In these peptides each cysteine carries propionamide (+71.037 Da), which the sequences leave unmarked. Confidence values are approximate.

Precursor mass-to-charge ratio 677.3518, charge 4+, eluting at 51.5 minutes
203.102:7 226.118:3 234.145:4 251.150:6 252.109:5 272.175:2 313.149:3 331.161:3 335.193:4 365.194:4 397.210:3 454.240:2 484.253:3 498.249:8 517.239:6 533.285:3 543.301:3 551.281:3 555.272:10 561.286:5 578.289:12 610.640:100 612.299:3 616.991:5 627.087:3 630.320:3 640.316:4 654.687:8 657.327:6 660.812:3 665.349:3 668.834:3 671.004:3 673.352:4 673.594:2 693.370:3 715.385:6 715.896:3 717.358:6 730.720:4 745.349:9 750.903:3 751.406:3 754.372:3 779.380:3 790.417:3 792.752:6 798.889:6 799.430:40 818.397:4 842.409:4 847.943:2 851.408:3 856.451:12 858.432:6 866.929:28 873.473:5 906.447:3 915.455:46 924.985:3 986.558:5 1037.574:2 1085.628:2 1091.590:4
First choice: SDKWIDIHNPATNEVIGRVPESTK
Chance of being right: 0.99
Modifications: none | Monoisotopic mass: 2705.3773 Da | Error: +0.3 ppm | Explained intensity: 38% | Bond coverage: 14 of 23 | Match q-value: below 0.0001 | From protein: Methylmalonate-semialdehyde/malonate-semialdehyde dehydrogenase [acylating], mitochondrial (ALDH6A1, Q07536) | Organism: Bos taurus | Observed mass: 2705.378 Da | Order not fixed by the main ion series: S1-K3, T12-E14, G17-V19, P20-E21, S22-K24
Fragment ions:
| m/z | ion |
|---|---|
| 313.15 | b3-18 |
| 331.16 | b3 |
| 335.19 | y3 |
| 365.19 | int(IHN) |
| 498.25 | b8^2+ |
| 517.24 | b4 |
| 533.29 | y15^3+ |
| 555.27 | b9^2+ |
| 561.29 | y5 |
| 612.30 | int(PATNEV) |
| 616.99 | y17^3+ |
| 630.32 | b5 |
| 654.69 | y18^3+ |
| 715.39 | y13^2+ |
| 717.36 | a6 |
| 730.72 | y20^3+ |
| 745.35 | b6 |
| 750.90 | y14^2+ |
| 751.41 | y14^2+ iso1 |
| 790.42 | y15-18^2+ |
| 792.75 | y21^3+ |
| 799.43 | y15^2+ |
| 847.94 | y16-17^2+ |
| 856.45 | y16^2+ |
| 858.43 | b7 |
| 873.47 | y8 |
| 924.99 | y17^2+ |
| 986.56 | y9 |
| 1085.63 | y10 |

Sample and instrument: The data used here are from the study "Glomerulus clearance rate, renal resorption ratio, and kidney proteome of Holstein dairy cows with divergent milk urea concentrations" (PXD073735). The sample is from Bos taurus. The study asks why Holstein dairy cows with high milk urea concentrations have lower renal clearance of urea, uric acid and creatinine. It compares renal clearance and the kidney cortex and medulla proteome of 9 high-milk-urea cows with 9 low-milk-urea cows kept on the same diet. Protein cleavage by trypsin. Acquired on Q Exactive HF.